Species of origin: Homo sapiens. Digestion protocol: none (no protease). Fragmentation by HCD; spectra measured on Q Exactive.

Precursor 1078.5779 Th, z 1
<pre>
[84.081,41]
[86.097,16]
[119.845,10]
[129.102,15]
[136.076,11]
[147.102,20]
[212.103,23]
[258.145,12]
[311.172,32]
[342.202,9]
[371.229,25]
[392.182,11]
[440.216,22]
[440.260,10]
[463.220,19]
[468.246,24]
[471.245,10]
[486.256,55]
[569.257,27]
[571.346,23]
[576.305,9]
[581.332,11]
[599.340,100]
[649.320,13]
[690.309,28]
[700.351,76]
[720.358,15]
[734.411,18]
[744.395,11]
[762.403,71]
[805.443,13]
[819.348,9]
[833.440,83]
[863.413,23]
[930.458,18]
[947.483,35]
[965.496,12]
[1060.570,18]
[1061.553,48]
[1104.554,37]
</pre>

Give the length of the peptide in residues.
The peptide has 9 residues.

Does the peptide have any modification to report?
No.

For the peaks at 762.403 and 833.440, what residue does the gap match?
The spacing comes out at 71.037. That corresponds to alanine (A), residue mass 71.037.

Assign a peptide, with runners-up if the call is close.
KEIDIYANL (prob. 0.99)

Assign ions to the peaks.
* 84.081 = K-17 immonium
* 86.097 = L/I immonium
* 136.076 = Y immonium
* 258.145 = b2
* 342.202 = int IDI
* 371.229 = b3
* 392.182 = int DIY
* 463.220 = y4-17
* 468.246 = b4-18
* 471.245 = int EIDI
* 486.256 = b4
* 571.346 = a5
* 576.305 = y5-17
* 581.332 = b5-18
* 599.340 = b5
* 734.411 = a6
* 744.395 = b6-18
* 762.403 = b6
* 805.443 = a7
* 833.440 = b7
* 930.458 = b8-17
* 947.483 = b8
* 1060.570 = parent-18
* 1061.553 = parent-17
Further peaks fit a co-eluting peptide: SEYPNVEEL [z=1] - b6 690.309, y6 700.351, b7 819.348, y7 863.413